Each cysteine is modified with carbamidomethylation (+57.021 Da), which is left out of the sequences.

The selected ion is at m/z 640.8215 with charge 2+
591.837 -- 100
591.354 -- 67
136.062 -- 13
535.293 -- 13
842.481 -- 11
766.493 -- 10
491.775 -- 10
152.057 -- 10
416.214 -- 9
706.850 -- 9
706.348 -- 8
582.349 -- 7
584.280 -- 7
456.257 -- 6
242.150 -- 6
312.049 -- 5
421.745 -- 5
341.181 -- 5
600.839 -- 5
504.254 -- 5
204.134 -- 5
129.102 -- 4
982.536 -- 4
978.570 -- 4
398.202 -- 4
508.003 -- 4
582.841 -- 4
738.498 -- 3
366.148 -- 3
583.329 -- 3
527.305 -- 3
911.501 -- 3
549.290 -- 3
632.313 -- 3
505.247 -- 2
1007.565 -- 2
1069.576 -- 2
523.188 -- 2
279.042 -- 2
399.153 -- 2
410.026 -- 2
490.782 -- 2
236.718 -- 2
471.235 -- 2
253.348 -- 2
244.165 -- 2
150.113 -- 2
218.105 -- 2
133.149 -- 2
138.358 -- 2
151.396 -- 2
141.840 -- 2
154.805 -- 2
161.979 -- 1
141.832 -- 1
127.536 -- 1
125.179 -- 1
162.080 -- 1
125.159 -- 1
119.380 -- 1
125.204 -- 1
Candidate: no peptide assigned
Measured neutral mass: 1279.628 Da

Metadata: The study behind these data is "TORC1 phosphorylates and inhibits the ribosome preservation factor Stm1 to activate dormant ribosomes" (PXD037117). Species in the dataset: Saccharomyces cerevisiae and Homo sapiens. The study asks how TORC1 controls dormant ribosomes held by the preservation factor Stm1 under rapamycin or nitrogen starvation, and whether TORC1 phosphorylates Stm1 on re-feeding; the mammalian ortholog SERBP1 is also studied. Experimental condition: extract: phosphopeptides (Fe(III)-IMAC enrichment). Instrument for these spectra: Orbitrap Fusion Lumos.